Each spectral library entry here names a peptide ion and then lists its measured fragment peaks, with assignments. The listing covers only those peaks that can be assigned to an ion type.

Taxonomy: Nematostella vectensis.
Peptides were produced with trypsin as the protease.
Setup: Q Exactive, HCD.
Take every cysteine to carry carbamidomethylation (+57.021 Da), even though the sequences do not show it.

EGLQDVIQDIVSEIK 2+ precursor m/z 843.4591
129.10 23 y1-H2O
147.11 22 y1
169.06 7 b2-H2O
187.07 42 b2
242.15 24 LQ internal
244.09 27 QD internal
260.20 27 y2
282.15 24 b3-H2O
299.17 22 GLQ internal
300.16 15 b3
357.18 23 LQD internal
389.24 7 y3
410.21 23 b4-H2O
428.21 15 b4
456.25 7 LQDV internal
476.27 55 y4
525.23 69 b5-H2O
543.24 18 b5
575.34 26 y5
624.30 19 b6-H2O
642.31 9 b6
684.88 16 y12-H2O 2+
688.43 19 y6
803.46 36 y7
914.49 15 y8-NH3
931.51 70 y8
1044.60 100 y9
1143.67 30 y10
1258.69 60 y11
1369.73 8 y12-NH3
Estimated probability: 0.99

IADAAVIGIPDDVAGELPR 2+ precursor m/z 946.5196
242.15 12 AAV internal
258.11 14 ADA internal
272.17 9 y2
300.16 10 b3
329.15 21 ADAA internal
355.23 9 AAVI internal
357.18 12 DAAV internal
371.19 10 b4
442.23 23 b5
541.30 32 b6
711.41 15 b8
741.43 9 y7
856.46 9 y8
1068.54 100 y10
1181.62 13 y11
1238.64 65 y12
1351.73 39 y13
1450.79 11 y14
Estimated probability: 0.99

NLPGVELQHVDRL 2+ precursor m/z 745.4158
110.07 4 imm. H
155.08 9 PG internal
200.14 58 a2
228.14 13 b2
254.15 7 PGV internal
288.20 9 y2
325.19 4 b3
403.23 5 y3
496.28 6 PGVEL internal
502.30 5 y4
583.32 4 y10 2+
622.84 4 y11-H2O 2+
623.34 8 y11-NH3 2+
631.85 100 y11 2+
639.36 11 y5
767.42 9 y6
880.50 10 y7
1009.55 13 y8
1165.63 8 y10
1262.69 47 y11
Estimated probability: 0.99